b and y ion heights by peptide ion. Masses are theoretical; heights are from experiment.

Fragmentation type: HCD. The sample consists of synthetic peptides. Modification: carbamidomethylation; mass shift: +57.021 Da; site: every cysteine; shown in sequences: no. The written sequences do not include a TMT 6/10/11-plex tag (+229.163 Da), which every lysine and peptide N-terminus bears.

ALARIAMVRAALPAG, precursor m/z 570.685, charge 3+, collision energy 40
• (147.076 | 59) = y2+
• (244.129 | 999) = y3+
• (301.207 | 250) = b1+
• (321.218 | 485) = b4++
• (413.279 | 88) = b6++
• (414.291 | 235) = b2+
• (478.799 | 162) = b7++
• (485.328 | 250) = b3+
• (528.333 | 88) = b8++
• (641.903 | 103) = b10++
• (677.421 | 147) = b11++
• (754.457 | 73) = y8+
• (885.497 | 103) = y9+
• (956.535 | 220) = y10+
• (1069.619 | 220) = y11+

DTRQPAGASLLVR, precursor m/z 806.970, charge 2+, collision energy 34
• (175.119 | 669) = y1+
• (274.187 | 40) = y2+
• (345.197 | 160) = b1+
• (387.271 | 30) = y3+
• (442.272 | 20) = y9++
• (446.245 | 20) = b2+
• (478.262 | 30) = b7++
• (500.355 | 30) = y4+
• (513.780 | 60) = b8++
• (557.296 | 220) = b9++
• (584.352 | 30) = y11++
• (587.388 | 20) = y5+
• (602.346 | 90) = b3+
• (613.838 | 170) = b10++
• (634.875 | 999) = y12++
• (670.380 | 140) = b11++
• (715.446 | 70) = y7+
• (719.914 | 90) = b12++
• (730.405 | 50) = b4+
• (786.483 | 70) = y8+
• (883.536 | 420) = y9+
• (1011.595 | 190) = y10+
• (1113.585 | 70) = b9+
• (1226.669 | 60) = b10+
• (1339.753 | 60) = b11+

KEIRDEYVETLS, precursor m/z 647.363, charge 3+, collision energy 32
• (106.050 | 70) = y1+
• (219.134 | 200) = y2+
• (294.218 | 20) = b1++
• (358.739 | 50) = b2++
• (415.281 | 10) = b3++
• (493.332 | 20) = b4++
• (550.845 | 170) = b5++
• (587.428 | 20) = b1+
• (615.366 | 130) = b6++
• (696.898 | 270) = b7++
• (716.471 | 40) = b2+
• (746.432 | 260) = b8++
• (810.953 | 999) = b9++
• (861.477 | 539) = b10++
• (918.019 | 20) = b11++